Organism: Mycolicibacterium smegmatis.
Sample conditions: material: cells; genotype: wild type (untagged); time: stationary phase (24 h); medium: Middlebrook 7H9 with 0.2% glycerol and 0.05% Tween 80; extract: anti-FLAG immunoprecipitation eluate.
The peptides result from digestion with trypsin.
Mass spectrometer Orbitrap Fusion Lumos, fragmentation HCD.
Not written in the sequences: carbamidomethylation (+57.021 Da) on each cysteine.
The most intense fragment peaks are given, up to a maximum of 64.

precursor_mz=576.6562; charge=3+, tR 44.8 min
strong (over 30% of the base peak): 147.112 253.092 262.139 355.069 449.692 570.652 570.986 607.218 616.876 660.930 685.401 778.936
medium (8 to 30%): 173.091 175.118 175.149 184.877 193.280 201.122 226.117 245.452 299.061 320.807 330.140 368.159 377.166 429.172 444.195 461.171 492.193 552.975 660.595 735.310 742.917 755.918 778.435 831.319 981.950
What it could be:
1. ATADHTFALILAATRR (strong)
Monoisotopic mass: 1726.9479 Da; Share of listed intensity explained: 32%; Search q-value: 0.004; Source protein: D-isomer specific 2-hydroxyacid dehydrogenase NAD-binding protein (MSMEI_2469, I7G083); Protein's organism: Mycolicibacterium smegmatis; Observed mass: 1726.947 Da; Stretches of unproven order: T6-R15
Identified fragments: y(14)^2+ 13C 778.936 | prec-18^3+ 13C 570.986 | y(11)^2+ 616.876 | prec-18^3+ 570.652 | y(12)^2+ 685.401 | y(14)^2+ 778.435 | y(15)^3+ 552.975 | y(13)^2+ 742.917 | b(2) 173.091 | y(1) 175.118 | b(3)-18 226.117